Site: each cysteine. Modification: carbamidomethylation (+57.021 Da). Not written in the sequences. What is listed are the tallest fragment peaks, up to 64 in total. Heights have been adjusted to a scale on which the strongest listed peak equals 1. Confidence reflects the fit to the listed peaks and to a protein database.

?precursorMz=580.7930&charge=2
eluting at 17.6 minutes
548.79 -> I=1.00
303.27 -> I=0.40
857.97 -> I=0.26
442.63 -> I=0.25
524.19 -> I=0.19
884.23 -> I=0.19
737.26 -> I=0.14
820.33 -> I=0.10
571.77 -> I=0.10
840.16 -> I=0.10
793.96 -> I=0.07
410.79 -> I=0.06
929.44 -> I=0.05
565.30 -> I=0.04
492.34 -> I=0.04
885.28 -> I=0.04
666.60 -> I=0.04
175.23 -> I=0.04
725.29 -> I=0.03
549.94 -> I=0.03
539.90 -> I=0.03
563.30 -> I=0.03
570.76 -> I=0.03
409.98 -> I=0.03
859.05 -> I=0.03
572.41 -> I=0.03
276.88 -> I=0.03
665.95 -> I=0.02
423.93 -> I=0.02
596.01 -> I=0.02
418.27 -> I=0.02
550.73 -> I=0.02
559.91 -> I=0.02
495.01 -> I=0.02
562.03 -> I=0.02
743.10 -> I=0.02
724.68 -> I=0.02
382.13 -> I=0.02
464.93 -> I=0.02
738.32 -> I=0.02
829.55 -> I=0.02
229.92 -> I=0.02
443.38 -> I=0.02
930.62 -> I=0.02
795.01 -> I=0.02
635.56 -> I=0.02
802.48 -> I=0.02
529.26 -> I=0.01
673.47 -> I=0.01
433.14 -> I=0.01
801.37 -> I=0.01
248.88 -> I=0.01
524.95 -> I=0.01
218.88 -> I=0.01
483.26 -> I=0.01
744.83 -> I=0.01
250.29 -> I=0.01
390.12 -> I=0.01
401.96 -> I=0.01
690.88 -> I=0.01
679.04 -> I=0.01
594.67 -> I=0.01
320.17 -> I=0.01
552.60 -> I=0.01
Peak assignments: 175.23 is y1 +R | 303.27 is y2 +K | 418.27 is y3 +D | 565.30 is y4 +F | 737.26 is y6 +AT | 884.23 is y7 +M(ox) | 442.63 is y7^2 | 524.19 is y8^2 +Y | 725.29 is b6-H2O | 840.16 is b7-H2O | 571.77 is precursor-H2O^2 | 738.32 is y6 13C | 885.28 is y7 13C
Best match: IYM(ox)ATFDKR
Chance of being right: 99%
Could also be: nothing close
PTMs: oxidation on M3 | Monoisotopic mass: 1159.5696 Da | Precursor mass error: +1.6 ppm | Explained intensity: 39% | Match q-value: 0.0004 | Source protein: L-rhamnulose 1-phosphate aldolase (C8U37_110109, A0A2T5IK56) | Location: 232-240 | Observed mass: 1159.571 Da

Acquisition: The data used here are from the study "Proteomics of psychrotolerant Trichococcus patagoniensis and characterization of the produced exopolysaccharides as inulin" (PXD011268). Source organism: Trichococcus patagoniensis. Sample details: strain: DSM 18806T; material: cells; treatment: growth at 30 °C; extract: French press lysate, in-gel tryptic digest; fraction: gel slice c. The proteins had been digested by trypsin. Fragmentation was carried out by CID, with LTQ Orbitrap as the instrument. Expect fragment mass errors of up to 0.5 m/z.